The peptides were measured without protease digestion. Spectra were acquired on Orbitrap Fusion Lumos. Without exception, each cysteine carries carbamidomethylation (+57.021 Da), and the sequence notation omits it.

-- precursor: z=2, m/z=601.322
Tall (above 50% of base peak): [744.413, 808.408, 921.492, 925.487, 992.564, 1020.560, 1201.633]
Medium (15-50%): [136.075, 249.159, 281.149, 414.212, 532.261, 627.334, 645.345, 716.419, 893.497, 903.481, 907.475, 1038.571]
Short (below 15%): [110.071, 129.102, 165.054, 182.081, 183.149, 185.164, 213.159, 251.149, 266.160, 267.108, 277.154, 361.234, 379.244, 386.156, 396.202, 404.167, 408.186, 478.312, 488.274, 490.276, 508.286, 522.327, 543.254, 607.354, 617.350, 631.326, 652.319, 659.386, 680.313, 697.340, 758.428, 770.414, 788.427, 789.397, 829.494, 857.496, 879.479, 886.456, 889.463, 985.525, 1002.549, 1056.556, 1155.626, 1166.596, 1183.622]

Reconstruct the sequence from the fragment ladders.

Neutral precursor mass: 1200.629 Da, from m/z 601.322 at charge 2+.

y series (read from the C-terminus; start 19.018, water plus a proton):
y1 182.081: +163.063 = Y
y2 281.149: +99.068 = V
y4 522.327: +241.178 = tentatively K + L/I, order unknown
y5 659.386: +137.059 = H
y6 788.427: +129.041 = E
y7 925.487: +137.060 = H
y8 1038.571: +113.084 = L/I
Step from the last y ion to MH+: 163.07 = Y

b ions in order from the N-terminus, measured from a proton (1.007):
b2 277.154: +276.147 = tentatively L/I + Y, order unknown
b3 414.212: +137.058 = H
b4 543.254: +129.042 = E
b5 680.313: +137.059 = H
b6 808.408: +128.095 = K
b7 921.492: +113.084 = L/I
b8 1020.560: +99.068 = V
Subtracting water and the last b ion from MH+: 163.07 = Y

The matched sequence, YLHEHKIVY, has a theoretical mass of 1200.629 Da. The ladders do not distinguish L from I.

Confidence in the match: 99%
Ion assignments: 1020.560 is b8 | 921.492 is b7 | 925.487 is y7 | 808.408 is b6 | 1201.633 is precursor | 992.564 is a8 | 903.481 is b7-H2O | 893.497 is a7 | 249.159 is a2 | 907.475 is y7-H2O | 281.149 is y2 | 1038.571 is y8 | 136.075 is Y immonium | 414.212 is b3 | 532.261 is int. HEHK | 182.081 is y1 | 680.313 is b5 | 659.386 is y5 | 543.254 is b4 | 788.427 is y6 | 110.071 is H immonium | 508.286 is int. EHKI | 266.160 is int. HK | 652.319 is a5 | 185.164 is int. IV-CO | 277.154 is b2 | 213.159 is int. IV | 522.327 is y4 | 267.108 is int. HE | 478.312 is int. HKIV | 396.202 is b3-H2O | 386.156 is int. HEH-H2O | 1002.549 is b8-H2O | 379.244 is int. HKI | 770.414 is y6-H2O | 404.167 is int. HEH | 251.149 is int. LH